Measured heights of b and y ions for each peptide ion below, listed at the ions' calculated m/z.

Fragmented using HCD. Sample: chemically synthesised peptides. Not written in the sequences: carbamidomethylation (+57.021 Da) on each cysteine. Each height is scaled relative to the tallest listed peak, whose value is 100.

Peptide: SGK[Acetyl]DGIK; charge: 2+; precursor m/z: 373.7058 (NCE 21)
145.061 = 39 (b(2)) / 147.113 = 52 (y(1)) / 260.197 = 7 (y(2)) / 301.679 = 26 (y(5)++) / 315.166 = 33 (b(3)) / 317.218 = 37 (y(3)) / 330.190 = 38 (y(6)++) / 430.193 = 18 (b(4)) /
432.245 = 62 (y(4)) / 487.215 = 8 (b(5)) / 600.299 = 11 (b(6)) / 602.351 = 91 (y(5)) / 659.372 = 100 (y(6))

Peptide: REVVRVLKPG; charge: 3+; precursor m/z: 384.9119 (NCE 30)
76.039 = 8 (y(1)) / 173.092 = 55 (y(2)) / 286.151 = 3 (b(2)) / 301.187 = 7 (y(3)) / 320.698 = 10 (b(5)++) / 335.224 = 5 (y(6)++) / 370.232 = 6 (b(6)++) / 384.758 = 5 (y(7)++) /
414.271 = 5 (y(4)) / 426.774 = 15 (b(7)++) / 434.292 = 10 (y(8)++) / 484.288 = 3 (b(4)) / 490.822 = 100 (b(8)++) / 498.814 = 66 (y(9)++) / 513.340 = 14 (y(5)) / 669.441 = 8 (y(6)) /
768.509 = 3 (y(7)) / 867.577 = 8 (y(8))

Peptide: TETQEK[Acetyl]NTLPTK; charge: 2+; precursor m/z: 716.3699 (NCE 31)
147.113 = 9 (y(1)) / 231.098 = 34 (b(2)) / 248.160 = 10 (y(2)) / 332.145 = 6 (b(3)) / 345.213 = 100 (y(3)) / 458.297 = 12 (y(4)) / 460.204 = 2 (b(4)) / 550.801 = 3 (y(9)++) /
559.345 = 7 (y(5)) / 589.246 = 3 (b(5)) / 601.325 = 8 (y(10)++) / 673.388 = 16 (y(6)) / 759.352 = 2 (b(6)) / 843.493 = 20 (y(7)) / 972.536 = 32 (y(8)) / 974.443 = 2 (b(8)) /
1100.595 = 12 (y(9)) / 1201.642 = 24 (y(10))

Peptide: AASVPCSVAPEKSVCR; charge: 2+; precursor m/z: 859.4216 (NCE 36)
143.081 = 23 (b(2)) / 175.119 = 11 (y(1)) / 230.114 = 52 (b(3)) / 329.182 = 2 (b(4)) / 335.150 = 2 (y(2)) / 434.218 = 3 (y(3)) / 473.742 = 3 (y(8)++) / 521.250 = 13 (y(4)) /
566.793 = 3 (y(10)++) / 646.808 = 10 (y(11)++) / 649.345 = 23 (y(5)) / 695.334 = 53 (y(12)++) / 875.440 = 100 (y(7)) / 946.477 = 66 (y(8)) / 1045.546 = 21 (y(9)) / 1132.578 = 33 (y(10)) /
1292.609 = 11 (y(11)) / 1389.661 = 96 (y(12))

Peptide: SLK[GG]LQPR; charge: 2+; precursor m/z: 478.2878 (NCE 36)
175.119 = 14 (y(1)) / 201.123 = 7 (b(2)) / 272.172 = 46 (y(2)) / 378.230 = 5 (y(5)++) / 400.230 = 33 (y(3)) / 434.772 = 4 (y(6)++) / 443.261 = 17 (b(3)) / 513.314 = 100 (y(4)) /
556.345 = 2 (b(4)) / 755.452 = 77 (y(5)) / 868.536 = 1 (y(6))